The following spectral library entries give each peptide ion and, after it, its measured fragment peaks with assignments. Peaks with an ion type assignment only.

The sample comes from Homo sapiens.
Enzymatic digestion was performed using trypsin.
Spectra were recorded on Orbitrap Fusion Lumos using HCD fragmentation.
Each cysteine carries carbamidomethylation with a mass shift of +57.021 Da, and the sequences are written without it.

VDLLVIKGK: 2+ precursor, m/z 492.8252
#1 129.102 <1.00> y1-H2O
#2 130.086 <0.22> y1-NH3
#3 147.113 <0.36> y1
#4 187.107 <0.18> a2
#5 204.135 <0.15> y2
#6 215.102 <0.30> b2
#7 328.186 <0.31> b3
#8 332.230 <0.19> y3
#9 385.780 <0.14> y7^2
#10 441.272 <0.13> b4
#11 443.296 <0.10> y8^2
#12 445.313 <0.25> y4
#13 544.382 <0.58> y5
#14 657.466 <0.40> y6
#15 770.548 <0.28> y7
#16 885.577 <0.28> y8
How sure: confident, 99%